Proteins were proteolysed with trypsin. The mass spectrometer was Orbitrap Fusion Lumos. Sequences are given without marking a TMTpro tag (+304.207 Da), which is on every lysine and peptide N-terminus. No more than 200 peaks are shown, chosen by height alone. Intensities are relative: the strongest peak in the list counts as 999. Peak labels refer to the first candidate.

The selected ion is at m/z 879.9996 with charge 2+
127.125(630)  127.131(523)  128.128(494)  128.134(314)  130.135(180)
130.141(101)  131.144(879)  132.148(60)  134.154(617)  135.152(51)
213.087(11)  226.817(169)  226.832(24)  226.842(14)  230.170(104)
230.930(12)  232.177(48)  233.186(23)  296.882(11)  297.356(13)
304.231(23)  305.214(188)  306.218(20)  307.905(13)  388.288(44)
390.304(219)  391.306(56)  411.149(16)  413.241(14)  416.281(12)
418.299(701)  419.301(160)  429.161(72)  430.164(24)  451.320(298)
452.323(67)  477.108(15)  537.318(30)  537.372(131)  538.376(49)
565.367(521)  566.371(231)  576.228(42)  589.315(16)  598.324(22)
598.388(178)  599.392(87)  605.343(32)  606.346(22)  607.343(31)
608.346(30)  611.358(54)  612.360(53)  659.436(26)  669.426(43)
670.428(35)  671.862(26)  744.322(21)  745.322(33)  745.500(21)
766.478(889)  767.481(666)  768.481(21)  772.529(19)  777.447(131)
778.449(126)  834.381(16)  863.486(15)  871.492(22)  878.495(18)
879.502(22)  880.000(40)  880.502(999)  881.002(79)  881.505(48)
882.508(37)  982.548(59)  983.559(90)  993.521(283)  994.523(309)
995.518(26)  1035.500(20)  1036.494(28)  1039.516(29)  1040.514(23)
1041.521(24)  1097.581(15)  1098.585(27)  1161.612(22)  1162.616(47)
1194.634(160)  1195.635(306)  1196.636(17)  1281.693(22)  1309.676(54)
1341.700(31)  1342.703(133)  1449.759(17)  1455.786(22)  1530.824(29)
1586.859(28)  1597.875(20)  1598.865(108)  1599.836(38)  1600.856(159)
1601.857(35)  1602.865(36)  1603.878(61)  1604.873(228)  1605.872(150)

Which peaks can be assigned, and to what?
{"127.125": "reporter", "127.131": "reporter", "128.128": "reporter", "128.134": "reporter", "130.135": "reporter", "130.141": "reporter", "131.144": "reporter", "132.148": "reporter", "134.154": "reporter", "135.152": "reporter", "213.087": "PD internal", "305.214": "intact tag", "306.218": "intact tag iso1", "390.304": "a1", "391.306": "a1 iso1", "418.299": "b1", "419.301": "b1 iso1", "429.161": "PDTD internal", "430.164": "PDTD internal iso1", "451.320": "y1", "452.323": "y1 iso1", "537.372": "a2", "538.376": "a2 iso1", "565.367": "b2", "566.371": "b2 iso1", "598.388": "y2", "599.392": "y2 iso1", "669.426": "y3", "670.428": "y3 iso1", "766.478": "y4", "767.481": "y4 iso1", "768.481": "y4 iso2", "777.447": "b4", "778.449": "b4 iso1", "863.486": "y5-H2O", "871.492": "p-NH3(2+)", "880.000": "p(2+)", "982.548": "y6", "993.521": "b6", "994.523": "b6 iso1", "995.518": "b6 iso2", "1097.581": "y7", "1161.612": "b8", "1194.634": "y8", "1341.700": "y9"}

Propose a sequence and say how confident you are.
LFPDTDPAFK - 0.99

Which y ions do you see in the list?
y1, y2, y3, y4, y6, y7, y8 and y9.